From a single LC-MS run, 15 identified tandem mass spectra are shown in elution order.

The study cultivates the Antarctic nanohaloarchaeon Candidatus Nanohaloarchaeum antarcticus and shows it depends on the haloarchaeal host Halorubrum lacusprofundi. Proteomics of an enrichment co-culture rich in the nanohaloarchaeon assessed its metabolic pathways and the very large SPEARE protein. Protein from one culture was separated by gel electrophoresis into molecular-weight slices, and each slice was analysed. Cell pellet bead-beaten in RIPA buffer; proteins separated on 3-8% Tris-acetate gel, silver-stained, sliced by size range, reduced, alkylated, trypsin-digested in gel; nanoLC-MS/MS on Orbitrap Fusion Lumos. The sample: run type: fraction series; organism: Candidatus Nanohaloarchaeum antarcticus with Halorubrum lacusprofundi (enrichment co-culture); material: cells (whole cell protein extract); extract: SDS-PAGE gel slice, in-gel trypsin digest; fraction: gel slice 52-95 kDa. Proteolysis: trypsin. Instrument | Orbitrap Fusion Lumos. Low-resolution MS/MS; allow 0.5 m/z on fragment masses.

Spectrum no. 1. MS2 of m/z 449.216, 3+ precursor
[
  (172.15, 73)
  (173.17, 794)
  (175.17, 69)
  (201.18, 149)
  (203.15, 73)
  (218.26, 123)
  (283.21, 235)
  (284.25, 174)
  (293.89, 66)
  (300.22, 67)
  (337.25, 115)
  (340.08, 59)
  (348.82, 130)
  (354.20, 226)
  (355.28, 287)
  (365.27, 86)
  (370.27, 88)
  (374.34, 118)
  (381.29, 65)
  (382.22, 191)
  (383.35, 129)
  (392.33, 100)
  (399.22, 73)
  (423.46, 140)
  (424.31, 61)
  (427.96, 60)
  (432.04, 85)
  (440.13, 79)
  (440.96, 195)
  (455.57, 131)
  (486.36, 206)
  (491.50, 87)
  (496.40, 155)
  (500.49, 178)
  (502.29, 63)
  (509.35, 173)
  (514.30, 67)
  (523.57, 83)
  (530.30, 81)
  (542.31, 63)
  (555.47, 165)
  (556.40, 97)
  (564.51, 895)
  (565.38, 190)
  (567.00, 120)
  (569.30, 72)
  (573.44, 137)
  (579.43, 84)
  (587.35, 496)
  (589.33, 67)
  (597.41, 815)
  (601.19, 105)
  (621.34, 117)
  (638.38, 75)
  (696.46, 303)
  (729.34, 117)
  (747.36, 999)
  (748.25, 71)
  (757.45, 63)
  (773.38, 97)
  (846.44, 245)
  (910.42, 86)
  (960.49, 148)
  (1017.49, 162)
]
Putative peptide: SLQGNVC(+57.02)TMHAK 0.99
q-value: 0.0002
Peak labels:
a2: 173.17
b2: 201.18
y2: 218.26
b6(2+): 300.22
y3-H2O: 337.25
y3: 355.28
y6(2+): 374.34
y4: 486.36
b9(2+): 496.40
y9(2+): 509.35
y10-H2O(2+) or b10(2+): 564.51
y5-H2O: 569.30
y10(2+): 573.44
y5: 587.35
y6-H2O: 729.34
y6: 747.36
y6 M+1: 748.25
y7: 846.44
y8: 960.49
y9: 1017.49

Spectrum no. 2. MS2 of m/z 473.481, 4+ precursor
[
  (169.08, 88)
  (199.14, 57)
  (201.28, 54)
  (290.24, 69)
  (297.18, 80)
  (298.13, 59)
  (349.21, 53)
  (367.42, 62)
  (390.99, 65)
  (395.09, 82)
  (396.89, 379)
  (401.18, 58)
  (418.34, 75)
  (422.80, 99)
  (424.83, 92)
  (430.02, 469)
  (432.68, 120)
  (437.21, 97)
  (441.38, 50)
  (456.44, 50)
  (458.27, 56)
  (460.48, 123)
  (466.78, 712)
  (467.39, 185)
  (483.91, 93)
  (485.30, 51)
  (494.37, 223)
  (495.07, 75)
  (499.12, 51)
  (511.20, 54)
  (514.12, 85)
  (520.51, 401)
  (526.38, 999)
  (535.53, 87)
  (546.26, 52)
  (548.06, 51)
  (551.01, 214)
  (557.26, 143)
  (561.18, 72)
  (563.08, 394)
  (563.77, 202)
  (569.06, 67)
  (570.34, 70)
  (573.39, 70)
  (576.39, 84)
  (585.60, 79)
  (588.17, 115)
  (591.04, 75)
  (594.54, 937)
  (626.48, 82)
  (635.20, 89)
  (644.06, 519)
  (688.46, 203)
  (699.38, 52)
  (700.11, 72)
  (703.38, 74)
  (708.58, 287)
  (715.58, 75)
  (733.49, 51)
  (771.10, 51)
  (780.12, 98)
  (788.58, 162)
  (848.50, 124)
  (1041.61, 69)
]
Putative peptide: EGEC(+57.02)EVSLKRPVC(+57.02)AEK 0.99
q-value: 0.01
Peak labels:
b2-H2O: 169.08
y10(3+) or b10(3+): 396.89
y11(3+) or y7(2+): 430.02
y8(2+): 494.37
y13(3+): 526.38
y9(2+): 551.01
y10(2+): 594.54
y11(2+): 644.06
y6: 703.38
y12(2+): 708.58
y13(2+): 788.58

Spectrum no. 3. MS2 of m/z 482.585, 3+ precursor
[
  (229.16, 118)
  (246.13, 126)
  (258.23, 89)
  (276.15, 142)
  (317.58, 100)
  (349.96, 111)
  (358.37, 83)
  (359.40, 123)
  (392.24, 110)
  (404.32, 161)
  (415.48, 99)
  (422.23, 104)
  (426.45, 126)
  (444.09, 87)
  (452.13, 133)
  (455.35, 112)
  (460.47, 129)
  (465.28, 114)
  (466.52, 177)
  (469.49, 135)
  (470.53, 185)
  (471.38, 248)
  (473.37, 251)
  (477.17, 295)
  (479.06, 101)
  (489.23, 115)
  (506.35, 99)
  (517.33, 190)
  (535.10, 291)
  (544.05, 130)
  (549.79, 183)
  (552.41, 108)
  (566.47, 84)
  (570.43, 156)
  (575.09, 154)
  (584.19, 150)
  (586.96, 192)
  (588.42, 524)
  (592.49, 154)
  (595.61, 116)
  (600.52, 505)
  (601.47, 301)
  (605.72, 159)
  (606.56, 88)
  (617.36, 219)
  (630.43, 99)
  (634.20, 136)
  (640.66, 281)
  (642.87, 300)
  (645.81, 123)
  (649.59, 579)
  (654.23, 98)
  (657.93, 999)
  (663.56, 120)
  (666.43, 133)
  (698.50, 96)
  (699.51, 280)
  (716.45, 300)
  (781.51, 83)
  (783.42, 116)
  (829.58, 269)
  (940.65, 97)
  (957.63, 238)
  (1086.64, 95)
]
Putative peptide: MNNEQLQALKEK 0.99
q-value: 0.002
Peak labels:
b2: 246.13
y2-H2O: 258.23
y2: 276.15
y3: 404.32
y7(2+): 415.48
b8(2+): 465.28
b4: 489.23
y4: 517.33
y9(2+): 544.05
y5-H2O: 570.43
y5: 588.42
b5: 617.36
y11(2+): 657.93
y6: 716.45
y7: 829.58
y8: 957.63
y9: 1086.64

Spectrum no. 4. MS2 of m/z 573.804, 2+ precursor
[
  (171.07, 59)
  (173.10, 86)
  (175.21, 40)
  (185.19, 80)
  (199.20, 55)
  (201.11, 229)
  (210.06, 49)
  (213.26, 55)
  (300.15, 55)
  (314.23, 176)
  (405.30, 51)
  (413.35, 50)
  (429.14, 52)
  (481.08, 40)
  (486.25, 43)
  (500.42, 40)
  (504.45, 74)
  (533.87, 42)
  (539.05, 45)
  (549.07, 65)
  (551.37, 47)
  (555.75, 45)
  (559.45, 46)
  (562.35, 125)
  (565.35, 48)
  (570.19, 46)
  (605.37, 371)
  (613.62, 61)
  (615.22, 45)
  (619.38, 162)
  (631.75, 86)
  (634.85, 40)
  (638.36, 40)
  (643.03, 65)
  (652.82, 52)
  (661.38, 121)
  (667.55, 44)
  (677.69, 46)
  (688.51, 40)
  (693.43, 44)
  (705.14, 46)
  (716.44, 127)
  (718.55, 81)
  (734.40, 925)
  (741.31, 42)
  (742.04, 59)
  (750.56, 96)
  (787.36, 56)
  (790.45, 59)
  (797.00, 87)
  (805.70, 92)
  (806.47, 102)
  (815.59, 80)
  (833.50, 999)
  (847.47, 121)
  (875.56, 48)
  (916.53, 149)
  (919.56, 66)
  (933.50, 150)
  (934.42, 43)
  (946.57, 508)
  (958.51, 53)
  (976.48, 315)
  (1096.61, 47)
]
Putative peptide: AEIVETVTER 0.99
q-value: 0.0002
Peak labels:
a2: 173.10
y1: 175.21
b2: 201.11
b3: 314.23
y3: 405.30
b4: 413.35
y4-H2O: 486.25
y4: 504.45
y5: 605.37
y6-H2O: 716.44
y6: 734.40
a8 or y7-H2O: 815.59
y7: 833.50
y8: 946.57

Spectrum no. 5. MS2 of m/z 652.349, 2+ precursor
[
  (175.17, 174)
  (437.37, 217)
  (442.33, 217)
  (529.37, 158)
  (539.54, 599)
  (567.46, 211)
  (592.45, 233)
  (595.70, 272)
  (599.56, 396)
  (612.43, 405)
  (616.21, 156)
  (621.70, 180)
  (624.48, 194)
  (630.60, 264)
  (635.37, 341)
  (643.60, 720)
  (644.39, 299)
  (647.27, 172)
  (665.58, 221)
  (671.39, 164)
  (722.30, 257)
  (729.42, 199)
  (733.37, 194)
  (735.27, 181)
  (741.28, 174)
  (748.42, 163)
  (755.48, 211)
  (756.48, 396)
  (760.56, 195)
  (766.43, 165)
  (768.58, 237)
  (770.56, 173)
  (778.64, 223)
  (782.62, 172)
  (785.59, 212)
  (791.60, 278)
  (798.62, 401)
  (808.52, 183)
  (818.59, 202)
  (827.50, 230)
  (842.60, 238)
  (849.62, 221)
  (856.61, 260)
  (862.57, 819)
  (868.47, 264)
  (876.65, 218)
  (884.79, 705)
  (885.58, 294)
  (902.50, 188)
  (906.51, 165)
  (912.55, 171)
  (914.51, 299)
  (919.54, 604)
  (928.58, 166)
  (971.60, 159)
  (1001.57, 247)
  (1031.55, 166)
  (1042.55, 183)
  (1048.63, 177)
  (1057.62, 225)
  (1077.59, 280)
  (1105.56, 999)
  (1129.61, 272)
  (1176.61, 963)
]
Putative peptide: WVRPVFEGASR 0.98
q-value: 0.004
Peak labels:
y1: 175.17
b3: 442.33
b4: 539.54
prec-H2O(2+): 643.60
y7-NH3: 748.42
b6: 785.59
y8: 862.57
b7: 914.51
b8: 971.60
y9-NH3: 1001.57
b9: 1042.55
b10: 1129.61

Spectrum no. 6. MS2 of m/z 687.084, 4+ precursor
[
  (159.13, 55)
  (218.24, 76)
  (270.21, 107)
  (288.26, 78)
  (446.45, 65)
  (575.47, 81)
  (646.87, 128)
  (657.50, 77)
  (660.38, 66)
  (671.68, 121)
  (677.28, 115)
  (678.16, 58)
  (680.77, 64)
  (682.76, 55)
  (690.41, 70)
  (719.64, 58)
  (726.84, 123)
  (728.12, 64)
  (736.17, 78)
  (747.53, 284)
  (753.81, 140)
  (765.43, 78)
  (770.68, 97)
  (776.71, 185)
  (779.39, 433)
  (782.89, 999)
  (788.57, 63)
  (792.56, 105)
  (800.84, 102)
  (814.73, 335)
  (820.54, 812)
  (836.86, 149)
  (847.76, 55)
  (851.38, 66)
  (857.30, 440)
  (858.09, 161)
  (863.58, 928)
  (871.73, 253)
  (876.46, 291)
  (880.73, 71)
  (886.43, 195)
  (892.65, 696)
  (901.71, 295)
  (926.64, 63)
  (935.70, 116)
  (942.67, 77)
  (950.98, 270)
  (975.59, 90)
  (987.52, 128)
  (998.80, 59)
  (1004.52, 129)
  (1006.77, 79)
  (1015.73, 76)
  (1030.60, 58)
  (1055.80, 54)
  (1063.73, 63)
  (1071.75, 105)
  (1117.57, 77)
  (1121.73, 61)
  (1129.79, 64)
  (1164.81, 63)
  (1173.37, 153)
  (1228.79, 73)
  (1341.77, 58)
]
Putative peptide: ASEISNDKVEDARNVLQEGDEVEAK 0.99
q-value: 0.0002
Peak labels:
b2: 159.13
y2: 218.24
b3-H2O: 270.21
y4: 446.45
y5: 575.47
y18(3+): 677.28
prec-H2O(4+): 682.76
y6: 690.41
y7: 747.53
y20(3+): 753.81
b14(2+): 765.43
y14-H2O(2+): 770.68
y14(2+): 779.39
b22(3+): 800.84
b15(2+): 814.73
y22(3+): 820.54
y15(2+): 836.86
y23-H2O(3+): 857.30
y23(3+): 863.58
b16(2+): 871.73
y8: 876.46
y16(2+): 901.71
b17(2+): 935.70
y17(2+): 950.98
y9-NH3: 987.52
y9: 1004.52
y19-H2O(2+): 1063.73
y10: 1117.57
y20(2+): 1129.79
y21(2+): 1173.37

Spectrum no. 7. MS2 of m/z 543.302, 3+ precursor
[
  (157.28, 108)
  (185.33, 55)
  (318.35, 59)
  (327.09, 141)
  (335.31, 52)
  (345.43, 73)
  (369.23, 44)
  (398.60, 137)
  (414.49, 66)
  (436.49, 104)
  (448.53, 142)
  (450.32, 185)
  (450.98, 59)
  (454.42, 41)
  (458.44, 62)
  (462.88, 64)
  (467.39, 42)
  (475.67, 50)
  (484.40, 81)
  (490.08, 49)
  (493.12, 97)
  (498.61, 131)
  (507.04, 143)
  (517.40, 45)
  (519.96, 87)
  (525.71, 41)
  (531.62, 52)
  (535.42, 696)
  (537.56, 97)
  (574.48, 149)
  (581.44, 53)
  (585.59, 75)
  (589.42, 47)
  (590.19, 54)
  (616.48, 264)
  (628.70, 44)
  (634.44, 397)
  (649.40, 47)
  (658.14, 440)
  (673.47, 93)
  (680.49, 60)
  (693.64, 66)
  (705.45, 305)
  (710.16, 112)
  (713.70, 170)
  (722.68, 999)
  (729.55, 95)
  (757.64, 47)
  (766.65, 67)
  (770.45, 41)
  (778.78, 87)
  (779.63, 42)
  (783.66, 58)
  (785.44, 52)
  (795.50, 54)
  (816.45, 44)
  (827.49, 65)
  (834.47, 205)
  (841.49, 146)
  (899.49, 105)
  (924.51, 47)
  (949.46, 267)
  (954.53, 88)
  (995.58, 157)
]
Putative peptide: AIEHREYLASIGLR 0.99
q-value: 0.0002
Peak labels:
a2 or y1-H2O: 157.28
b2: 185.33
y3: 345.43
b7(2+): 450.32
y4: 458.44
b8(2+): 507.04
y13(3+): 519.96
prec-H2O(3+): 537.56
y6: 616.48
y11(2+): 658.14
y12(2+): 722.68
y7: 729.55
b7: 899.49

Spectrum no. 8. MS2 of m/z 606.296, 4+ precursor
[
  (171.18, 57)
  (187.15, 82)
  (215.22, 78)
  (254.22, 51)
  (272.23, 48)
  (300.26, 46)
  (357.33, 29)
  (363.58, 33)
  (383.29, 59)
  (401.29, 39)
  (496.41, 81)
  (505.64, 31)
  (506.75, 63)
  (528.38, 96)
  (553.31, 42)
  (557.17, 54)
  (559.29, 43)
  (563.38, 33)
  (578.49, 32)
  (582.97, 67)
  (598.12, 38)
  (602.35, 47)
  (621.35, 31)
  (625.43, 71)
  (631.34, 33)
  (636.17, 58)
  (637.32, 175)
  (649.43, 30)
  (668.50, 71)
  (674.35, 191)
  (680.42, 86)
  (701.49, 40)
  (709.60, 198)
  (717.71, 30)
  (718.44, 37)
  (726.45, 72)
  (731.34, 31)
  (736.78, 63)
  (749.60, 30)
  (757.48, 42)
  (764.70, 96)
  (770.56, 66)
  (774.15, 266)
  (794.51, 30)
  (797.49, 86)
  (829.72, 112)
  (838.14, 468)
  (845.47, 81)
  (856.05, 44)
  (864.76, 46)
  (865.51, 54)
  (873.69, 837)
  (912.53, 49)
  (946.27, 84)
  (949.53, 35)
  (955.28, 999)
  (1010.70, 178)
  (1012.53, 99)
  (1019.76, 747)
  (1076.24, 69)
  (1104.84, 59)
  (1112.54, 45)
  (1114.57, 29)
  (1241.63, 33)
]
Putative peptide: ITGLEYAQEFRSDDATEIHAR 0.99
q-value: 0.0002
Peak labels:
a2: 187.15
b2: 215.22
b3-H2O: 254.22
b3: 272.23
a4: 357.33
y3: 383.29
y4: 496.41
y5: 625.43
y16(3+): 637.32
a6: 649.43
y17-H2O(3+) or y17-NH3(3+): 674.35
y17(3+): 680.42
y12(2+): 709.60
y6: 726.45
y13(2+): 774.15
y7: 797.49
y14(2+): 838.14
y15(2+): 873.69
y8: 912.53
y16-H2O(2+): 946.27
y16(2+): 955.28
y17-H2O(2+): 1010.70
y17(2+): 1019.76
y18(2+): 1076.24
y10: 1114.57

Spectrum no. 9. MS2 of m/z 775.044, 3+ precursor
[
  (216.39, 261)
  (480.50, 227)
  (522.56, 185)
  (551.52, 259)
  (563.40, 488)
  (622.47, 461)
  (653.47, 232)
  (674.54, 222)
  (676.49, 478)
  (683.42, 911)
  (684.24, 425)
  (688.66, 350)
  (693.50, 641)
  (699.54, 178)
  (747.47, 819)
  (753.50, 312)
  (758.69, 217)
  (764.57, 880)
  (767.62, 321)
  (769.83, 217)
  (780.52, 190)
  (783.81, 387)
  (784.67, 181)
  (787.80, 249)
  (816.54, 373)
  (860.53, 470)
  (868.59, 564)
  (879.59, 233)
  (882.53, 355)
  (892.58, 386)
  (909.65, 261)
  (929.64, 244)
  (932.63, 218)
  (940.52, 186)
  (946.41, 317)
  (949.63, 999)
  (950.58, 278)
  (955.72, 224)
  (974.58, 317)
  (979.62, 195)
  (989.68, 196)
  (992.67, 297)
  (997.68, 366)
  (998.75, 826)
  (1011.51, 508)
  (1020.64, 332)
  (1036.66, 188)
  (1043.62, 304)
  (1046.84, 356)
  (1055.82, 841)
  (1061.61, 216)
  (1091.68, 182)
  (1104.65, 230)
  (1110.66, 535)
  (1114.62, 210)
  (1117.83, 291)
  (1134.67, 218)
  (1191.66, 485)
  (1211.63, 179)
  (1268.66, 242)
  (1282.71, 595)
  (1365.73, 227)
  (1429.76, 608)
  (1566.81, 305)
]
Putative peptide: (-17.03)-QHGAADIALNSAGNAGQAAAAYAAR 0.99
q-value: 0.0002
Peak labels:
y4: 480.50
y5: 551.52
b6: 563.40
y6: 622.47
b7: 676.49
y7: 693.50
b8: 747.47
y8: 764.57
b9: 860.53
y9: 892.58
y20-H2O(2+): 929.64
y10-NH3: 932.63
y10: 949.63
y10 M+1: 950.58
b10: 974.58
y11: 1020.64
b11-H2O: 1043.62
b11: 1061.61
b12-H2O: 1114.62
y12: 1134.67
y13: 1191.66

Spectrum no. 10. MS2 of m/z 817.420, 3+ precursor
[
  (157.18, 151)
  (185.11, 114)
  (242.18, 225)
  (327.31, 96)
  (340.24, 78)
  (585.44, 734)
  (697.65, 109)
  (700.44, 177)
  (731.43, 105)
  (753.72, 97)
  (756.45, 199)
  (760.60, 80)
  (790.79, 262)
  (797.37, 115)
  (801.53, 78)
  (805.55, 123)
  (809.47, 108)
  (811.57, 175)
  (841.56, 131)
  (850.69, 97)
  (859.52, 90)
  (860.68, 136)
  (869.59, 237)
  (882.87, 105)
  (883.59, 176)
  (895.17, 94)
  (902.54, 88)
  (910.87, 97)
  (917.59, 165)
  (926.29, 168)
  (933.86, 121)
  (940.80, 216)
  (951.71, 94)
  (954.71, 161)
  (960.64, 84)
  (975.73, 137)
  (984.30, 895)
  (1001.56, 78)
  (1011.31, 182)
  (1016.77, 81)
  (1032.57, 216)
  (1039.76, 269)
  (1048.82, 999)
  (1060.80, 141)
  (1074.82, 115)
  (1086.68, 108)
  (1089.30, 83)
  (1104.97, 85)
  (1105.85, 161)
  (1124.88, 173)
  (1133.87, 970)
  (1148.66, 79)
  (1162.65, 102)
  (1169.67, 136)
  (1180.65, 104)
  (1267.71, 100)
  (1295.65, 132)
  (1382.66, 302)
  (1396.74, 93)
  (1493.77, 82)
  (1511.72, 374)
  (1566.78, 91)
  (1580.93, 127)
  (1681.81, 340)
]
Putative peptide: ALGLESDEEIVHRVSDDPEIVK 0.99
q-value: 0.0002
Peak labels:
a2: 157.18
b2: 185.11
b3: 242.18
a4: 327.31
y5: 585.44
y12(2+): 697.65
y6: 700.44
y20(3+): 756.45
b8-H2O or y7-H2O: 797.37
b15-H2O(2+) or y14-H2O(2+): 809.47
prec-H2O(3+): 811.57
y15(2+): 882.87
y8: 902.54
b17(2+): 933.86
y16(2+): 940.80
y17(2+): 984.30
y9: 1001.56
y18(2+): 1048.82
y19(2+): 1104.97
y20(2+): 1133.87

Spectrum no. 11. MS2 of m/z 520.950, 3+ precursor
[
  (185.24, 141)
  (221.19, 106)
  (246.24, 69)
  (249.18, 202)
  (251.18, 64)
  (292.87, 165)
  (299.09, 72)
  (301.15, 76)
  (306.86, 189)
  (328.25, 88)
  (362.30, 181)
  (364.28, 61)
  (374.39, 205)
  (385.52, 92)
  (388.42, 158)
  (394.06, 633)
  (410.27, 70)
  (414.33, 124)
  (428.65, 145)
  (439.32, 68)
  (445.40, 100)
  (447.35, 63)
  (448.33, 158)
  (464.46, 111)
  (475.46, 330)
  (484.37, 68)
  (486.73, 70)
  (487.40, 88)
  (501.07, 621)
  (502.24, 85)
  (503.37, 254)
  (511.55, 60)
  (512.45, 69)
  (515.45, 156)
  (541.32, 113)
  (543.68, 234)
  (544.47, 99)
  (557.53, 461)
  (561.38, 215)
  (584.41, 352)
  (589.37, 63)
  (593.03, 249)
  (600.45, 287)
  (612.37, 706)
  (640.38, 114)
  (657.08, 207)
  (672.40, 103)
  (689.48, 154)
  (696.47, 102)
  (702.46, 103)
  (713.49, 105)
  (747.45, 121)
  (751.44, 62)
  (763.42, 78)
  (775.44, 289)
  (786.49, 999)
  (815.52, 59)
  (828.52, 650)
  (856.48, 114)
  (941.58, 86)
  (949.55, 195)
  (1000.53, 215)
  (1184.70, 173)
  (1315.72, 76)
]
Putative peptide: (-17.03)-QHLLHYPQLAMVK 0.99
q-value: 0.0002
Peak labels:
a2: 221.19
y2: 246.24
b2: 249.18
b5(2+): 306.86
b3: 362.30
b6(2+): 388.42
y7(2+): 394.06
b11(3+): 439.32
a4: 447.35
y4: 448.33
y8(2+): 475.46
b8(2+): 501.07
y9(2+): 543.68
b9(2+): 557.53
y5: 561.38
b10(2+): 593.03
y10(2+): 600.45
b5: 612.37
y11(2+): 657.08
y6-NH3: 672.40
y6: 689.48
b6: 775.44
y7: 786.49
y8: 949.55
b8: 1000.53
b10: 1184.70
b11: 1315.72

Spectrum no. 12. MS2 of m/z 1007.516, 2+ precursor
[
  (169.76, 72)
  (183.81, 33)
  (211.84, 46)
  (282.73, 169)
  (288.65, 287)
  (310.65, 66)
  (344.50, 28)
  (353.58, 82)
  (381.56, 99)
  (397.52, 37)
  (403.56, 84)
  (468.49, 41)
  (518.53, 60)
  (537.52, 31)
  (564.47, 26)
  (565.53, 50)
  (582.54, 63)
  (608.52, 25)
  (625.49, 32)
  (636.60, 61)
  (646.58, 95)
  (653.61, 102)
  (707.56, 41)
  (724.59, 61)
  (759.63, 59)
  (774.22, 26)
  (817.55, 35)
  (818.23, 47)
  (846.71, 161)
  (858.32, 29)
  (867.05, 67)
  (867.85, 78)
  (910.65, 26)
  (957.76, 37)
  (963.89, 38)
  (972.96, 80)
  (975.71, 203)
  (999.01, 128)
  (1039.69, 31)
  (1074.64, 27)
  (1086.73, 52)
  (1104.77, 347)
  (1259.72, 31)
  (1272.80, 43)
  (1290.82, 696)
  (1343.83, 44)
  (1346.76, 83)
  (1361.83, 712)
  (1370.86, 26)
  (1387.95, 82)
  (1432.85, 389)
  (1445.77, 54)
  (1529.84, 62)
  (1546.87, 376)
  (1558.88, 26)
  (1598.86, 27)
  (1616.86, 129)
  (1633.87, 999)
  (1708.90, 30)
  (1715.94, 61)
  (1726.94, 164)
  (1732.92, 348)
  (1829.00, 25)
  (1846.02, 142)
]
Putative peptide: APIVSNAAWEESLKDDIR 0.99
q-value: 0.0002
Peak labels:
y2: 288.65
a4: 353.58
b4: 381.56
y3: 403.56
b5: 468.49
y4: 518.53
b6-H2O: 564.47
b6-NH3: 565.53
b6: 582.54
a7: 625.49
b7-NH3: 636.60
y5: 646.58
b7: 653.61
b8-NH3: 707.56
b8: 724.59
y6: 759.63
y13(2+): 774.22
y14(2+): 817.55
y7: 846.71
y15(2+): 867.05
b9: 910.65
y8-H2O: 957.76
y8: 975.71
b10: 1039.69
y9-H2O: 1086.73
y9: 1104.77
y10-H2O: 1272.80
y10: 1290.82
y11-H2O: 1343.83
y11: 1361.83
y12: 1432.85
y13-NH3: 1529.84
y13: 1546.87
y14-NH3: 1616.86
y14: 1633.87
b16-H2O: 1708.90
y15-NH3: 1715.94
b16: 1726.94
y15: 1732.92
y16-NH3: 1829.00
y16: 1846.02

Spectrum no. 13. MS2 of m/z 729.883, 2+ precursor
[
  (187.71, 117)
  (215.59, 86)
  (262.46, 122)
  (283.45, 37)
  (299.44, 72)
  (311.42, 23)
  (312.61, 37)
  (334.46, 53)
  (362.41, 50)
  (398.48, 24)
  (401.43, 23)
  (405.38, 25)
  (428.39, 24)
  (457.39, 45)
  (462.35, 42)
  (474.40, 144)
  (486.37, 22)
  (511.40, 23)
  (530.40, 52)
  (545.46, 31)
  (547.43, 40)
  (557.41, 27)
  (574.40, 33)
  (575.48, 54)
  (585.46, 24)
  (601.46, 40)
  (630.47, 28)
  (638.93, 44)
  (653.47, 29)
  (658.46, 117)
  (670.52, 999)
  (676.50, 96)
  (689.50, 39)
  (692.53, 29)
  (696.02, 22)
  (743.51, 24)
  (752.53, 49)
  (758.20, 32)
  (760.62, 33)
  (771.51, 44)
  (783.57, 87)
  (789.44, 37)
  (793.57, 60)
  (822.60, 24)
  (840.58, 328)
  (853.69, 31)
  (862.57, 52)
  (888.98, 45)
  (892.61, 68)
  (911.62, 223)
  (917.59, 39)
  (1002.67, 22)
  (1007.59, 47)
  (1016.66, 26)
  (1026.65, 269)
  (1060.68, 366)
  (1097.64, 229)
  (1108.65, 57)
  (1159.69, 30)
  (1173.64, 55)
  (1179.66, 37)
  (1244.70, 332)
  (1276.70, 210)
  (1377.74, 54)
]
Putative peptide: TIFADAGIPVPDSR 0.99
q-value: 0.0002
Peak labels:
y2: 262.46
a3: 334.46
b3: 362.41
a4: 405.38
y4-NH3: 457.39
y4: 474.40
b5-H2O: 530.40
b6-H2O: 601.46
y6-NH3: 653.47
b7-H2O: 658.46
y6: 670.52
b7: 676.50
b8-H2O: 771.51
y7: 783.57
b8: 789.44
y8-H2O: 822.60
y8: 840.58
y9: 911.62
y10: 1026.65
y11: 1097.64
b12-H2O: 1179.66
y12: 1244.70

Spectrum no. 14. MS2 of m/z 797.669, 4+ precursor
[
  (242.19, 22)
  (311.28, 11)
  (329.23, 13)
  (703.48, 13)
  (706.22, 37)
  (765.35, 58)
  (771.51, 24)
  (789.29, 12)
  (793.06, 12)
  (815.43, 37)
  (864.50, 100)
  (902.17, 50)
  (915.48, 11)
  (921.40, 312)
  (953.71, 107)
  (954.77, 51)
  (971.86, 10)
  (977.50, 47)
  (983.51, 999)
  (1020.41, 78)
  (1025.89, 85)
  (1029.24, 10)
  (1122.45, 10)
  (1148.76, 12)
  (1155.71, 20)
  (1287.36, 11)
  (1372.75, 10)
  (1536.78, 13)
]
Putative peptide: IQSVGLFMGSEREEVDRVPAGNIASVTGLR 0.90
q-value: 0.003
Peak labels:
b2: 242.19
b3: 329.23
y7: 703.48
y14(2+): 706.22
y22(3+): 771.51
y23(3+): 815.43
y24(3+): 864.50
y25(3+): 902.17
y27(3+): 953.71
y29(3+): 1025.89
y12: 1155.71

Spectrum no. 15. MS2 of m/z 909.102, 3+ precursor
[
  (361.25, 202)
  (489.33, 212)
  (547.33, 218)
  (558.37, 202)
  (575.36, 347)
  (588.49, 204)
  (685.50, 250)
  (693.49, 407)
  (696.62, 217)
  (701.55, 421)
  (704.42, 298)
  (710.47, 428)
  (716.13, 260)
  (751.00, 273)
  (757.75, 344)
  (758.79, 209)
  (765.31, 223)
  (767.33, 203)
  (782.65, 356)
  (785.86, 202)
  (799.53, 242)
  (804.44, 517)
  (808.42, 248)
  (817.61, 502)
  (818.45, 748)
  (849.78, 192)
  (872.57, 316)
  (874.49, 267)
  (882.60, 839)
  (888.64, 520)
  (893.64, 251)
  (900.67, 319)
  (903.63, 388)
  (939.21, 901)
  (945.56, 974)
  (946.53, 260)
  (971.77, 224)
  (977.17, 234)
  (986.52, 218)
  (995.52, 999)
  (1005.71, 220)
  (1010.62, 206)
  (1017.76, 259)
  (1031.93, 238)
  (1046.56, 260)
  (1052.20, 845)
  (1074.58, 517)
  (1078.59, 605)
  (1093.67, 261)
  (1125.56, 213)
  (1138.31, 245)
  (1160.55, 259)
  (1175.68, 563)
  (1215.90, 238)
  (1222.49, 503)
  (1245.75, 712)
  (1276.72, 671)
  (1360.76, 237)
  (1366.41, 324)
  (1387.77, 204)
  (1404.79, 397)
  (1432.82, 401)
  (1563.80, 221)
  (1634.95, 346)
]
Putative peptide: FM(+15.99)LENLEEAEVQTTEGAIETLGER 0.99
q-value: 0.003
Peak labels:
y3: 361.25
b9(2+): 547.33
y5-NH3: 558.37
y5: 575.36
y11(2+): 588.49
y6: 704.42
y7-H2O: 799.53
y7: 817.61
y8: 888.64
y9: 945.56
y9 M+1: 946.53
y10: 1074.58
b9: 1093.67
y11: 1175.68
b10: 1222.49
y12: 1276.72
y13-NH3: 1387.77
y13: 1404.79